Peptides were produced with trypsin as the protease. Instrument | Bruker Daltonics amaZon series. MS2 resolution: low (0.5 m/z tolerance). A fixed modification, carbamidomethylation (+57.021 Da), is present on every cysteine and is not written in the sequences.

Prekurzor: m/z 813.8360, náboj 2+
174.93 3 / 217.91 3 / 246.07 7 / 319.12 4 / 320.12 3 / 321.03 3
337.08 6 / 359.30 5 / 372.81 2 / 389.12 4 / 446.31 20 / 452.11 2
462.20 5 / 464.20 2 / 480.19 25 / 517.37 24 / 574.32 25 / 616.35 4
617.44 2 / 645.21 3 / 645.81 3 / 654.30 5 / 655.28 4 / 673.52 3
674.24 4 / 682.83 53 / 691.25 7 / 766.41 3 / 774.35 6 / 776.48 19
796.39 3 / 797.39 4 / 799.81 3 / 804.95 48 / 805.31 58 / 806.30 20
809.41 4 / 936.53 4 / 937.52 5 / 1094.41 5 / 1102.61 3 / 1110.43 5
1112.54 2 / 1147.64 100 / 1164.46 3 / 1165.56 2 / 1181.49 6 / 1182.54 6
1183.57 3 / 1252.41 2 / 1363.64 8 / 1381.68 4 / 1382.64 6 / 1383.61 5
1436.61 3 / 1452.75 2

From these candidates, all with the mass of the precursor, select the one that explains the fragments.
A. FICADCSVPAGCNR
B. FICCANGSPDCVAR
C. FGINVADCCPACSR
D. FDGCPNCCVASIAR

Answer: D
Matched b and y ion counts: 3 for A, 5 for B, 3 for C and 20 for D.

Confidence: confident
Interpreted peaks:
359.30,y3
446.31,y4
452.11,a4
462.20,b4-H2O
480.19,b4
517.37,y5
574.32,y10^2
616.35,y6
654.30,y11^2
674.24,b6-NH3
682.83,y12^2
691.25,b6
776.48,y7
805.31,prec-H2O^2
936.53,y8
1110.43,b9
1147.64,y10
1164.46,b10-NH3
1165.56,b10-NH3 iso1
1181.49,b10
1363.64,b12-H2O
1381.68,b12
1452.75,b13